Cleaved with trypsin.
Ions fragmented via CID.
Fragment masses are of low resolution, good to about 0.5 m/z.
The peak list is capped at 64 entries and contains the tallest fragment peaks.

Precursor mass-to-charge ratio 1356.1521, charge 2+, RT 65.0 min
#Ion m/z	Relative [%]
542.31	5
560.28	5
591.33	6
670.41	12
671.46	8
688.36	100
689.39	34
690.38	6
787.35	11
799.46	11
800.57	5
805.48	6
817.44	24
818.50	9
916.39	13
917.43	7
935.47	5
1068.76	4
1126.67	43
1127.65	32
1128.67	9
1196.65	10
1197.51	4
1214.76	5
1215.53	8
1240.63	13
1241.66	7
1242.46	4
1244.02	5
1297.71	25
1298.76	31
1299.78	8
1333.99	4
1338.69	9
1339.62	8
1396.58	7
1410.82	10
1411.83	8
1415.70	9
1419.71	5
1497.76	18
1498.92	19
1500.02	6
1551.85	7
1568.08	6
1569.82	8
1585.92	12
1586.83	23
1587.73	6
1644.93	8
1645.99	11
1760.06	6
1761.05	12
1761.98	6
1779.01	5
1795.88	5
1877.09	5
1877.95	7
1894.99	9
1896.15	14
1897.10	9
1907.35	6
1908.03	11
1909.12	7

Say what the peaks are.
688.36 -> y6, 1126.67 -> y10, 689.39 -> y6 iso1, 1127.65 -> y10 iso1, 1297.71 -> y12, 817.44 -> y7, 1498.92 -> y14 iso1, 1497.76 -> y14, 916.39 -> y8, 1240.63 -> y11, 670.41 -> y6-H2O, 799.46 -> y7-H2O, 787.35 -> b7-H2O, 1410.82 -> y13, 1196.65 -> b10-H2O, 1894.99 -> b17, 818.50 -> y7 iso1, 1411.83 -> y13 iso1, 1644.93 -> y15, 1396.58 -> b12-H2O, 917.43 -> y8 iso1, 1241.66 -> y11 iso1, 1877.95 -> b17-NH3, 1760.06 -> y16, 805.48 -> b7, 591.33 -> y5, 935.47 -> b8-NH3, 560.28 -> b5-H2O, 800.57 -> y7-H2O iso1, 1795.88 -> b16

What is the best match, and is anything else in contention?
  EFGEDQVFDFSLGNPIVEPPEAFK (confidence 0.99)

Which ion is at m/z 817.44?
Assignment for m/z 817.44: y7, i.e. the last 7 residues (EPPEAFK), charge 1+.

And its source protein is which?
Putative aspartate aminotransferase YhdR (yhdR, O07587), residues 33 to 56.

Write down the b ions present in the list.
b7, b16 and b17.

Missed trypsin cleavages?
Zero.